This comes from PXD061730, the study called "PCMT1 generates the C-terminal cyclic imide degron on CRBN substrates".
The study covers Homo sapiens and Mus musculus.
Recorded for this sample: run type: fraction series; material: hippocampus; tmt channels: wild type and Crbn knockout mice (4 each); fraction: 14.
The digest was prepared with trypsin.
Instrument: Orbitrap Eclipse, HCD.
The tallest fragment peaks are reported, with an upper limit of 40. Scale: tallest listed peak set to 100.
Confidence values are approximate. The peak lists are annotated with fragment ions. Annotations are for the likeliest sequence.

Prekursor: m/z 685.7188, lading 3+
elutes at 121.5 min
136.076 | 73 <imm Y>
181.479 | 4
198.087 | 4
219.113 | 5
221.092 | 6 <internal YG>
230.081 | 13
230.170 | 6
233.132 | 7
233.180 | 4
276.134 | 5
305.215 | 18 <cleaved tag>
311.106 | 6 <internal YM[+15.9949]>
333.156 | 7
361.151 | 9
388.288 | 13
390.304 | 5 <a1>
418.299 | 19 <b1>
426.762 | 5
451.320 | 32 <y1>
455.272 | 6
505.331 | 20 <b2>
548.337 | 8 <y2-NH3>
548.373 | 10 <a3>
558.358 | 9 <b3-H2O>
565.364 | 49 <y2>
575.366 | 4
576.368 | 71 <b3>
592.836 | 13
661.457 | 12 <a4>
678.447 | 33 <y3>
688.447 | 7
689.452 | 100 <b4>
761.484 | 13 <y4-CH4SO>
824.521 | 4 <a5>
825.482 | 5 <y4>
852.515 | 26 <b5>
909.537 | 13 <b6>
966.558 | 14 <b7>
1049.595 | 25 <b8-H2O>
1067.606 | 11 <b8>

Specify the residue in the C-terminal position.
Lysine (K)

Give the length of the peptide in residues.
13 residues long.

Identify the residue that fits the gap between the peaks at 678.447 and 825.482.
Observed 147.035, residue mass 147.035, matched to methionine (M) with oxidation.

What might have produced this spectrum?
* [+304.2071]-LSAIYGGTYM[+15.9949]LNK[+304.2071] (99%)

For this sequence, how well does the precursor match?
The expected m/z is 685.7195, making the error -1.1 ppm.

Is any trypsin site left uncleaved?
No, none.

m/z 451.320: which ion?
What appears at m/z 451.320 is y1, namely the last residue (K), charge 1+.

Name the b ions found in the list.
b1, b2, b3, b4, b5, b6, b7 and b8.